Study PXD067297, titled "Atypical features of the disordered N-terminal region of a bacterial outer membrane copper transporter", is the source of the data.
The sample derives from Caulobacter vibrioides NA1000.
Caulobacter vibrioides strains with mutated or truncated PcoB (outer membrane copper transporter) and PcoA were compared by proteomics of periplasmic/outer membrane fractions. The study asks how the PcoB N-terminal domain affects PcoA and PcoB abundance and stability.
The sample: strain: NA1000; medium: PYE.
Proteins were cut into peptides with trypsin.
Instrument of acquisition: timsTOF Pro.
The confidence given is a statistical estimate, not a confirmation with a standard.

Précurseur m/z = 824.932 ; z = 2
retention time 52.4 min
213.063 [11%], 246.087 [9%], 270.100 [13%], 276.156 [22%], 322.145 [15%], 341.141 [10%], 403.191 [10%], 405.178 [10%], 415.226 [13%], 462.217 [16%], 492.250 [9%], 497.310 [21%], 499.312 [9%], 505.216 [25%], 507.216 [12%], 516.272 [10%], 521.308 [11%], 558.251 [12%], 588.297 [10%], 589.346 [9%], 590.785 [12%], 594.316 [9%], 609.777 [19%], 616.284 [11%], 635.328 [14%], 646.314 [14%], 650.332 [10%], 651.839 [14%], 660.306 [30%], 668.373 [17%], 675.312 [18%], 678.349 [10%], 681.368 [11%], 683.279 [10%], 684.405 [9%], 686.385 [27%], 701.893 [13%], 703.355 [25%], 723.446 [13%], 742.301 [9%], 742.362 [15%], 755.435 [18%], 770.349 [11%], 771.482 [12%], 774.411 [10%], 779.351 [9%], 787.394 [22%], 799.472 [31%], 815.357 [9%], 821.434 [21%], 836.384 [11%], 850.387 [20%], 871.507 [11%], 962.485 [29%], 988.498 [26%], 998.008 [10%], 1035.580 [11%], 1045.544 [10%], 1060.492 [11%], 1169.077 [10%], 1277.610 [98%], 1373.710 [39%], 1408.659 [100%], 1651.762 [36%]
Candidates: {"LFTGPVAIAYGPDAVSA": "90%"}
Modifications: none
Elemental formula: C77H117N17O23
Share of listed intensity explained: 18%
Backbone bonds with an ion: 7 of 16
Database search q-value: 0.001
Protein: Large ribosomal subunit protein uL10 (rplJ, B8GZW1)
Measured neutral mass: 1647.849 Da
Cleavage: one end was not made by the enzyme
Order taken from the database: L1-P5, V6-A7, G11-P12, D13-A14, V15-A17
Identified fragments: 1373.710 (b14), 799.472 (b8), 686.385 (b7), 276.156 (y3), 850.387 (y9), 668.373 (b7-H2O), 462.217 (y5), 616.284 (y7), 516.272 (b5), 779.351 (y8)